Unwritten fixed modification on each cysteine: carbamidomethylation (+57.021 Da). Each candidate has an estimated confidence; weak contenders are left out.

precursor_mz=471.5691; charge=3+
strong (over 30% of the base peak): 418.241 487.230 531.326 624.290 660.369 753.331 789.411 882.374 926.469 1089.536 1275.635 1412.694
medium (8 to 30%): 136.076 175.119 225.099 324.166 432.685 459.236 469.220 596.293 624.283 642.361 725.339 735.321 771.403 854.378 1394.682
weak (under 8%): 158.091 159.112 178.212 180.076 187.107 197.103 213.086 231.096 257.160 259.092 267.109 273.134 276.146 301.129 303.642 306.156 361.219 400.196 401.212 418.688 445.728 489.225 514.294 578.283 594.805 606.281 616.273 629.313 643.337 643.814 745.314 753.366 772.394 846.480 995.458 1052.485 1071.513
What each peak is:
175.119,y1 +R
361.219,y3 +SV
418.241,y4 +G
531.326,y5 +L
660.369,y6 +E
789.411,y7 +E
926.469,y8 +H
1089.536,y9 +Y
594.805,y10++ +V
1275.635,y11 +S
225.099,b2 +HS
324.166,b3 +V
487.230,b4 +Y
624.290,b5 +H
753.331,b6 +E
882.374,b7 +E
995.458,b8 +L
1052.485,b9 +G
158.091,y1-NH3
257.160,y2-NH3
401.212,y4-NH3
514.294,y5-NH3
642.361,y6-H2O
643.337,y6-NH3
771.403,y7-H2O
1071.513,y9-H2O
629.313,y11-H2O++
306.156,b3-H2O
469.220,b4-H2O
606.281,b5-H2O
303.642,b5-H2O++
735.321,b6-H2O
432.685,b7-H2O++
489.225,b8-H2O++
197.103,a2
459.236,a4
596.293,a5
725.339,a6
854.378,a7
1412.694,p
159.112,internal-SV-CO
187.107,internal-SV
231.096,internal-EE-CO
259.092,internal-EE
267.109,internal-HE
273.134,internal-YH-CO
301.129,internal-YH
400.196,internal-VYH
136.076,imm(Y)
Top hit: HSVYHEELGSVR [near certain]
Molecular formula: C61H93N19O20
Theoretical neutral mass: 1411.6844 Da
Intensity explained: 92%
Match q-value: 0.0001
Residues the ladder does not order: S10-V11

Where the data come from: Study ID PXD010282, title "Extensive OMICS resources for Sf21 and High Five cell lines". The study's record names Spodoptera frugiperda and Trichoplusia ni. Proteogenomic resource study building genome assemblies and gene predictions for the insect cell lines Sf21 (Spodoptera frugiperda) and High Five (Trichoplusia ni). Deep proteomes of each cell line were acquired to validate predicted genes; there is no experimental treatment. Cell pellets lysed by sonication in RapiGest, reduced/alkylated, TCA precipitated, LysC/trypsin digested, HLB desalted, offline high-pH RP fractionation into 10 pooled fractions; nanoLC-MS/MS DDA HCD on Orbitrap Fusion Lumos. Experimental condition: strain: High Five; material: cells; extract: tryptic peptides, high pH reversed-phase prefractionated; method: MaxQuant Andromeda peak list, HCD FTMS. Cleavage enzyme: trypsin. Fragment m/z values are singly charged equivalents where a charge could be assigned, and as recorded otherwise.